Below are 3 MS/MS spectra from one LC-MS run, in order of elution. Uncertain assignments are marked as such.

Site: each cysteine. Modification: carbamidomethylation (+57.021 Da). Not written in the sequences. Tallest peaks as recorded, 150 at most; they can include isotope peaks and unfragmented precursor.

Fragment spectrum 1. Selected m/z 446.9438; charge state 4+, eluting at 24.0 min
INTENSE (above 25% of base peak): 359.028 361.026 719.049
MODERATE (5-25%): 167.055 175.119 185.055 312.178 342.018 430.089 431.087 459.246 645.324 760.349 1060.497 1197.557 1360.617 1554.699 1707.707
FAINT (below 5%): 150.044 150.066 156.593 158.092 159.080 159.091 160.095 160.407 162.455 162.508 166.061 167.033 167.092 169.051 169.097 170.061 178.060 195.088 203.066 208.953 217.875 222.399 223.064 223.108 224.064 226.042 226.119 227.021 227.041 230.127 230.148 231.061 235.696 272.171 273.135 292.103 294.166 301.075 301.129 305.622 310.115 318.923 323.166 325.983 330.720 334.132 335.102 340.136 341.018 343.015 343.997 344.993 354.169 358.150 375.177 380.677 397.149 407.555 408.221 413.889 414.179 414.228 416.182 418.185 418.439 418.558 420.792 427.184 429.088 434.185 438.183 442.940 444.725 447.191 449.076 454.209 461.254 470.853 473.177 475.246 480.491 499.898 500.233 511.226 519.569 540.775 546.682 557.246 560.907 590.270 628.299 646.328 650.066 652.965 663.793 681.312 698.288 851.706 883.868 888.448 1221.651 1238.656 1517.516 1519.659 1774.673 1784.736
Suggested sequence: DDGHYHGDKDWFHR 0.99
Peak identities: 1554.70 y12; 1197.56 y9; 459.25 y3; 645.32 y4; 312.18 y2; 1060.50 y8; 1360.62 y10; 760.35 y5; 175.12 y1; 628.30 y4-NH3; 159.09 immonium W; 203.07 a2; 418.19 y13++++; 231.06 b2; 499.90 y11+++; 557.25 y13+++; 358.15 int. GHY; 380.68 y5++; 888.45 y6; 310.12 int. DGH; 454.21 y10+++; 473.18 int. DGHY; 590.27 y9-H2O++; 444.73 y6++; 156.59 y2++; 418.44 y13++++ isotope; 354.17 y8+++; 230.13 y3++; 323.17 y4++; 375.18 y11++++; 158.09 y1-NH3; 294.17 y2-H2O; 646.33 y4 isotope; 160.10 immonium W isotope

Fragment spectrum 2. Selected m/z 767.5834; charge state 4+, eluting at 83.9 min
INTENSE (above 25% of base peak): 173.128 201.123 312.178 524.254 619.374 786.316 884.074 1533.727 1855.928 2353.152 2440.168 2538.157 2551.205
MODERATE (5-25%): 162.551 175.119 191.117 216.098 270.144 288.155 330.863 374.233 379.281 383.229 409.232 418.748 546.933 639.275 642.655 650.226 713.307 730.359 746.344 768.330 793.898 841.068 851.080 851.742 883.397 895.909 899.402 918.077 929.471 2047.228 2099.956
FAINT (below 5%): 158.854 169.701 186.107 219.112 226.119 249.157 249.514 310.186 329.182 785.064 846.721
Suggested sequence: AFYDSEEERKVEQS(+79.97)NLYIM(+15.99)DPDHR 0.25 / AFY(+79.97)DSEEERKVEQSNLYIM(+15.99)DPDHR 0.25 / AFYDS(+79.97)EEERKVEQSNLYIM(+15.99)DPDHR 0.20 / AFYDSEEERKVEQSNLY(+79.97)IM(+15.99)DPDHR 0.15
Peak identities, taking the likeliest candidate: 524.25 y4; 312.18 y2; 786.32 y6; 191.12 a2; 899.40 y7; 175.12 y1; 219.11 b2

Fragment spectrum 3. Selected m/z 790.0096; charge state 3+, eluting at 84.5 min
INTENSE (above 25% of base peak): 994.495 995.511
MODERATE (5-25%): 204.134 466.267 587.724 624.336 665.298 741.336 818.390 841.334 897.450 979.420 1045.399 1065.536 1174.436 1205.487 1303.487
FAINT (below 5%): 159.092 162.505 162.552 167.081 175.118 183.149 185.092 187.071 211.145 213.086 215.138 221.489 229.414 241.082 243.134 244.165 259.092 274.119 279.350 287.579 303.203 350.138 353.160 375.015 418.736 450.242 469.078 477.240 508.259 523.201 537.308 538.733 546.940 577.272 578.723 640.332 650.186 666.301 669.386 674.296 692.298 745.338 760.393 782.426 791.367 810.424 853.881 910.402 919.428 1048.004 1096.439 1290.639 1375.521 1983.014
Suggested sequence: LEQHS(+79.97)PSGEEEAPSWSAYVGK 0.95
Peak identities: 994.50 y9; 1303.49 b11; 897.45 y8; 1045.40 b9; 818.39 b8-H3PO4; 841.33 b7-H2O; 1065.54 y10; 587.72 b10++; 624.34 y6; 466.27 y4; 204.13 y2; 1174.44 b10; 577.27 b5-H3PO4; 523.20 b9++; 241.08 int. EE-H2O; 159.09 immonium W; 303.20 y3; 810.42 y7; 215.14 a2; 243.13 b2; 538.73 b10-H3PO4++; 185.09 int. PS; 259.09 int. EE; 508.26 b4; 578.72 b10-H2O++; 537.31 y5; 187.07 int. GE; 274.12 int. SW; 167.08 int. PS-H2O

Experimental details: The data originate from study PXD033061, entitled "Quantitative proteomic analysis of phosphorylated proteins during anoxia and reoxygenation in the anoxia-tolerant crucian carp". Material from Carassius carassius was analysed. The sample: material: brain; extract: phosphopeptides (TiO2 enrichment). Digestion: trypsin. Which instrument? Q Exactive.